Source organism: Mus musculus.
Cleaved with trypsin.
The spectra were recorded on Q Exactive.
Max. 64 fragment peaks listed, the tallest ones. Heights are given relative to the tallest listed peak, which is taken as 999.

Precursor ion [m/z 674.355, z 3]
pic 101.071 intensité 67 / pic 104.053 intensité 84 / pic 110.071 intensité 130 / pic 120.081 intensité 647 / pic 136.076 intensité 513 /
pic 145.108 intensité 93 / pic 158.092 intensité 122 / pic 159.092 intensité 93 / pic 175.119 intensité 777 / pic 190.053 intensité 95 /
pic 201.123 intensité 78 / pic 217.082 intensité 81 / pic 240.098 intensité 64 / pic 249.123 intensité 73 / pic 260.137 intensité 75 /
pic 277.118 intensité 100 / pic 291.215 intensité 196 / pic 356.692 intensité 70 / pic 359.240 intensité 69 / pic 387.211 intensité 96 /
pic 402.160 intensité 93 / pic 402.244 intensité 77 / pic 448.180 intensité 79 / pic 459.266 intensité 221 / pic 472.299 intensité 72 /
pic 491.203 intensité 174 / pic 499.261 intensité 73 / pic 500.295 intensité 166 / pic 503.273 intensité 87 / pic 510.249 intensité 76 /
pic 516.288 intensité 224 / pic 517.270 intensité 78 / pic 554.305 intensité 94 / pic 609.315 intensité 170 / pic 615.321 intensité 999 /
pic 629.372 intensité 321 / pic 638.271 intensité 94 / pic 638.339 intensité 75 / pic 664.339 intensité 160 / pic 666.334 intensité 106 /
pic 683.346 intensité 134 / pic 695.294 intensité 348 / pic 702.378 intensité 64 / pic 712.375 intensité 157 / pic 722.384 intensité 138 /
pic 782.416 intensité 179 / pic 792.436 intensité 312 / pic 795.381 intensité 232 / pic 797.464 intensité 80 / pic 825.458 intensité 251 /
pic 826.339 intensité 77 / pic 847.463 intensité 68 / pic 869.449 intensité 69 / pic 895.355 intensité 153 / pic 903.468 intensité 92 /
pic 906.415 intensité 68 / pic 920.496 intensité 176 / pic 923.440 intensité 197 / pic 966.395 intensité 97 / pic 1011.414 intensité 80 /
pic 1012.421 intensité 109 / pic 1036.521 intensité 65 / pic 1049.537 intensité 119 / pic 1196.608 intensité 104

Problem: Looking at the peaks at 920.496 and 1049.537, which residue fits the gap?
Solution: They sit 129.041 apart, and that matches glutamate (E) (residue mass 129.043).

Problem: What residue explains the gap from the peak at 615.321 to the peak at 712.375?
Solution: A difference of 97.054 is observed; it matches proline (P), residue mass 97.053.

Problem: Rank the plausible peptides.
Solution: [iTRAQ4plex]-QNLDPLFEQYINNLR
Posterior probability: 0.99

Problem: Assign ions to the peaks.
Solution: [(101.071, "imm. Q"), (120.081, "imm. F"), (136.076, "imm. Y"), (145.108, "tag ion"), (158.092, "y1-NH3"), (175.119, "y1"), (249.123, "FE-CO internal"), (277.118, "FE internal"), (387.211, "b2"), (402.244, "y3"), (472.299, "a3"), (499.261, "y4-NH3"), (500.295, "b3"), (516.288, "y4"), (615.321, "b4"), (629.372, "y5"), (712.375, "b5"), (792.436, "y6"), (797.464, "a6"), (825.458, "b6"), (903.468, "y7-NH3"), (920.496, "y7"), (1049.537, "y8"), (1196.608, "y9")]